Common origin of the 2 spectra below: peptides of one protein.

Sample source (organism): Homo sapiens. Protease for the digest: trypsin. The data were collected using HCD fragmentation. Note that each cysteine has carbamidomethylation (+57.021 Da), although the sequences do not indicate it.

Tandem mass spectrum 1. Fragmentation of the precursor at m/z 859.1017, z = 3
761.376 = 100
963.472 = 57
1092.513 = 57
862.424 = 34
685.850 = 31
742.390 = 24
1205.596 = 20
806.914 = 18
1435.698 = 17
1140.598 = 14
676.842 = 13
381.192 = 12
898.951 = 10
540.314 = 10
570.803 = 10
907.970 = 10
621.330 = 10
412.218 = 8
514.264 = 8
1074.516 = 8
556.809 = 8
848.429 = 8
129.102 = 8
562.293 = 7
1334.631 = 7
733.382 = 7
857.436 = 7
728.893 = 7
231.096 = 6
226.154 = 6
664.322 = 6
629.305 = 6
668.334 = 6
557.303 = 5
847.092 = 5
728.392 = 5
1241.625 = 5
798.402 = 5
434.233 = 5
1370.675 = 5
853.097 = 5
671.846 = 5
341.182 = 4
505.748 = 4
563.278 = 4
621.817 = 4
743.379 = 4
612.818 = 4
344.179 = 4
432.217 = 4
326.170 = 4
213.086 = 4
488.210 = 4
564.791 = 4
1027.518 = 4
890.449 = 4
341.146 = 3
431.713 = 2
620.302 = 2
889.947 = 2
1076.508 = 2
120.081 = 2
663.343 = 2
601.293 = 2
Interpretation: KPDAKPENFITQ[Deamidated]IETTPTETASR (confident)
Fragment matches: 120.081 -> F immonium, 213.086 -> int. PD, 226.154 -> b2, 231.096 -> int. TQ[Deamidated], 326.170 -> int. ITQ[Deamidated]-H2O, 341.146 -> int. PEN, 341.182 -> b3, 344.179 -> int. ITQ[Deamidated], 381.192 -> y7^2+, 412.218 -> b4, 431.713 -> y8^2+, 432.217 -> b8-NH3^2+, 434.233 -> y4, 488.210 -> int. PENF, 505.748 -> b9-NH3^2+, 514.264 -> b9^2+, 540.314 -> b5, 562.293 -> b10-NH3^2+, 563.278 -> y5, 570.803 -> b10^2+, 601.293 -> int. PENFI, 612.818 -> b11-NH3^2+, 621.330 -> b11^2+, 664.322 -> y6, 676.842 -> b12-H2O^2+, 685.850 -> b12^2+, 733.382 -> b13-H2O^2+, 742.390 -> b13^2+, 743.379 -> y7-H2O, 761.376 -> y7, 798.402 -> b14-NH3^2+, 806.914 -> b14^2+, 848.429 -> y15^2+, 853.097 -> parent-H2O^3+, 857.436 -> b15^2+, 862.424 -> y8, 898.951 -> b16-H2O^2+, 907.970 -> b16^2+, 963.472 -> y9, 1027.518 -> b9, 1074.516 -> y10-H2O, 1092.513 -> y10, 1140.598 -> b10, 1205.596 -> y11, 1334.631 -> y12, 1370.675 -> b12, 1435.698 -> y13

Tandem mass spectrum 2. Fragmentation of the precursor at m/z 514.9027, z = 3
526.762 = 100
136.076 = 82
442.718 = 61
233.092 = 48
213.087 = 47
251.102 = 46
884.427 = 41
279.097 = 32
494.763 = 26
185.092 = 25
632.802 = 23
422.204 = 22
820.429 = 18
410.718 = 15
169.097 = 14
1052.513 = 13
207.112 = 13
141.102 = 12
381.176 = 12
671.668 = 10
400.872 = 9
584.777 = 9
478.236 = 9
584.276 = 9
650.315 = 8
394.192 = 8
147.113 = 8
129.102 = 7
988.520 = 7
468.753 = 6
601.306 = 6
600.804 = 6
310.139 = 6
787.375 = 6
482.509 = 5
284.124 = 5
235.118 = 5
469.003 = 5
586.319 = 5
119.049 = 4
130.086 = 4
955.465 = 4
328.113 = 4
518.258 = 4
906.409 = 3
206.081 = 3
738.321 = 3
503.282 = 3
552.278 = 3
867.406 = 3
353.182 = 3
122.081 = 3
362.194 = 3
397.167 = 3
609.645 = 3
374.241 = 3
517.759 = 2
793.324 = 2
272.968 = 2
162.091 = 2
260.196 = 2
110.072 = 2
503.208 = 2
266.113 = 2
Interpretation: YDPDPAPHM[Oxidation]ENLK (confident)
Fragment matches: 110.072 -> H immonium, 129.102 -> y1-H2O, 130.086 -> y1-NH3, 136.076 -> Y immonium, 141.102 -> int. PA-CO, 147.113 -> y1, 169.097 -> int. PA, 185.092 -> int. DP-CO, 213.087 -> int. DP, 235.118 -> int. PH, 251.102 -> a2, 260.196 -> y2, 279.097 -> b2, 284.124 -> int. DPA, 310.139 -> int. PDP, 328.113 -> int. DPD, 362.194 -> y6-CH4SO^2+, 374.241 -> y3, 381.176 -> int. PDPA, 394.192 -> y6^2+, 410.718 -> y7-CH4SO^2+, 422.204 -> y11^3+, 442.718 -> y7^2+, 478.236 -> y8^2+, 494.763 -> y9-CH4SO^2+, 503.282 -> y4, 517.759 -> y9-H2O^2+, 526.762 -> y9^2+, 552.278 -> y10-CH4SO^2+, 584.276 -> y10^2+, 584.777 -> y10^2+ M+1, 586.319 -> y5-CH4SO, 600.804 -> y11-CH4SO^2+, 601.306 -> y11-CH4SO^2+ M+1, 632.802 -> y11^2+, 650.315 -> y5, 738.321 -> int. PHM[Oxidation]ENL, 787.375 -> y6, 820.429 -> y7-CH4SO, 867.406 -> y7-NH3, 884.427 -> y7, 955.465 -> y8, 988.520 -> y9-CH4SO, 1052.513 -> y9

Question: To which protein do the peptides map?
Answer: Kinetochore-associated protein NSL1 homolog (NSL1, Q96IY1).

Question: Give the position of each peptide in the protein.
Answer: YDPDPAPHMENLK (162-174), KPDAKPENFITQIETTPTETASR (227-249).

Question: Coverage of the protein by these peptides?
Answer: They cover 13% of the protein, 36 of its 281 residues.